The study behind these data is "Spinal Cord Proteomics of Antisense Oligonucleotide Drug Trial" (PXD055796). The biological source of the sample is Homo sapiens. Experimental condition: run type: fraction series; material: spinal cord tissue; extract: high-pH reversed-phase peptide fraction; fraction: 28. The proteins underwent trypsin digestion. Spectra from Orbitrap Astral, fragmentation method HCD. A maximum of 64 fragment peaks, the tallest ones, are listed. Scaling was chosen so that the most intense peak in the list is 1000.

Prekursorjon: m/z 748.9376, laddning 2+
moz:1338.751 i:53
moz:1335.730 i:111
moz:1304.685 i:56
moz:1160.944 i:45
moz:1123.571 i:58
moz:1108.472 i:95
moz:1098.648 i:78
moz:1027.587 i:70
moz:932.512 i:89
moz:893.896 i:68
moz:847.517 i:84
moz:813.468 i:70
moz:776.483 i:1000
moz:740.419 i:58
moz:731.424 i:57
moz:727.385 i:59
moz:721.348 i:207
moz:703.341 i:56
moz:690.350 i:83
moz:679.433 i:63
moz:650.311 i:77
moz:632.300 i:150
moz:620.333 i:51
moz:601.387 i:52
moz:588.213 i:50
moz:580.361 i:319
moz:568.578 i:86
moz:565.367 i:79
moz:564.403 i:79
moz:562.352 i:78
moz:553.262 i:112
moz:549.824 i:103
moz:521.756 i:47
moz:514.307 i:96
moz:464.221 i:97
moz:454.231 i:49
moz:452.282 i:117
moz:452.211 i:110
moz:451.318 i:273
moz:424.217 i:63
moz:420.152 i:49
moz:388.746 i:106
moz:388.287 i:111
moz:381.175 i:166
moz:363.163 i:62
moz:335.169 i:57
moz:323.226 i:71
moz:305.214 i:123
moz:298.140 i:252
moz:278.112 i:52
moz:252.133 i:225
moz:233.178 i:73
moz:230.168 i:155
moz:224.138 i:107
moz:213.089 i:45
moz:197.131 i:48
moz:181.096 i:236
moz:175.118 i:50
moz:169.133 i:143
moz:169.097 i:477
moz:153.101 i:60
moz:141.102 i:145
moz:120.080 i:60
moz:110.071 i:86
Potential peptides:
1. [TMTpro]-FLE[Dehydrated]QQNK[TMTpro] (confidence 35%)
Precursor neutral mass: 1495.861 Da
Fragment annotation:
- imm F, 120.080
- cleaved tag, 305.214
- y1, 451.318
- b1, 452.282
- b2, 565.367
- p-NH3++, 740.419
- b5, 932.512
- y6-H2O, 1027.587